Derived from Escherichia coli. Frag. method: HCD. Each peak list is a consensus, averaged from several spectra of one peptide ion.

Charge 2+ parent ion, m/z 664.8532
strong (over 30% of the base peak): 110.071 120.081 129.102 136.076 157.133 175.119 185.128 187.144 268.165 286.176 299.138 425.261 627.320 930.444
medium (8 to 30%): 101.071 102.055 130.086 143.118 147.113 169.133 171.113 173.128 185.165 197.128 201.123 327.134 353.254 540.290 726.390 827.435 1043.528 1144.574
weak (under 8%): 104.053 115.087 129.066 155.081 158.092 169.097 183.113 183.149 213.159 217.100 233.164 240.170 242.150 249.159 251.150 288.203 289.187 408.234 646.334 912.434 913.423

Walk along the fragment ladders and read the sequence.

Precursor (2+) at m/z 664.8532: neutral mass 1327.692 Da.

The y ions, taken from the C-terminus, build up from water plus a proton (19.018):
y1 175.119: +156.101 = R
y2 288.203: +113.084 = L/I
y3 425.261: +137.058 = H
y4 540.290: +115.029 = D
y5 627.320: +87.030 = S
y6 726.390: +99.070 = V
y7 827.435: +101.045 = T
y8 930.444: +103.009 = C
y9 1043.528: +113.084 = L/I
y10 1144.574: +101.046 = T
Delta mass, final y ion to intact peptide (MH+): 184.13 = a gap consistent with A + L/I

Beginning at a proton (1.007), read the b ions from the N-terminus:
b2 185.128: +184.121 = a gap consistent with A + L/I
b3 286.176: +101.048 = T

Reading, N- to C-terminus: {184.121}TLCTVSDHLR (unresolved stretches are given as masses). L stands for leucine or isoleucine, which have the same mass.

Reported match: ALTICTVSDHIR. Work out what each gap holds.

The gap of 184.121 is AL, calculated 184.121.
The whole peptide comes to 1327.692 Da, against 1327.692 measured.

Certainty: 99%
Assignments: 175.119 (y1) | 288.203 (y2) | 425.261 (y3) | 540.290 (y4) | 627.320 (y5) | 726.390 (y6) | 827.435 (y7) | 930.444 (y8) | 1043.528 (y9) | 1144.574 (y10) | 185.128 (b2) | 286.176 (b3) | 158.092 (y1-NH3) | 408.234 (y3-NH3) | 912.434 (y8-H2O) | 913.423 (y8-NH3) | 268.165 (b3-H2O) | 157.133 (a2) | 173.128 (int TV-CO) | 183.113 (int TV-H2O) | 201.123 (int TV) | 217.100 (int IC) | 251.150 (int HI) | 110.071 (imm H)